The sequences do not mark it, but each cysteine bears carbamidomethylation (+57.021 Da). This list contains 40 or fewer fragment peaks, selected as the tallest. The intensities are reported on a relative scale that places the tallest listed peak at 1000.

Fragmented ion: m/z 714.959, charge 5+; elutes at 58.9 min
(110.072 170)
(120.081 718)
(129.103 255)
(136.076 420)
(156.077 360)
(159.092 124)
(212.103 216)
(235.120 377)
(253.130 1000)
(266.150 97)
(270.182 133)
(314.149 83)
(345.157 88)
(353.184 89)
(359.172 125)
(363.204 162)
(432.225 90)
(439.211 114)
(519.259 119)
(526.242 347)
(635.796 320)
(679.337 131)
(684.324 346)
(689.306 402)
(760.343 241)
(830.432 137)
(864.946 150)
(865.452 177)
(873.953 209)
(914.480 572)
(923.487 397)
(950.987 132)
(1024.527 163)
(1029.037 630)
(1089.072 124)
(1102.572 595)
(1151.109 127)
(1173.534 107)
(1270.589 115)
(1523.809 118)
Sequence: GVLLLDHDGGFWLVHSVPNFPPPASSAAYSWPH [0.90]
Modifications: none | Chemical formula: C170H236N42O44 | Theoretical neutral mass: 3569.7521 Da | Backbone bonds with an ion: 14 of 32 | Source protein: Deoxyribonuclease-2-alpha (DNASE2, O00115) | Residues: 116-148 | Taxon: Homo sapiens | Measured neutral mass: 3569.759 Da
Ion assignments: 110.072 = imm H, 120.081 = imm F, 129.103 = a2, 136.076 = imm Y, 156.077 = y1, 159.092 = imm W, 212.103 = int(PN), 235.120 = y2-H2O, 253.130 = y2, 266.150 = int(PPA), 270.182 = b3, 345.157 = y5^2, 353.184 = int(PPAS), 359.172 = int(PNF), 363.204 = int(PPPA), 439.211 = y3, 526.242 = y4, 635.796 = y12^2, 684.324 = y13^2, 689.306 = y5, 760.343 = y6, 830.432 = b15^2, 864.946 = b16-H2O^2, 865.452 = b16-H2O^2 M+1, 873.953 = b16^2, 914.480 = b17-H2O^2, 923.487 = b17^2, 1029.037 = b19^2, 1102.572 = b20^2, 1173.534 = y11, 1270.589 = y12

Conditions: Sample origin: Homo sapiens. Fragmentation was done with HCD.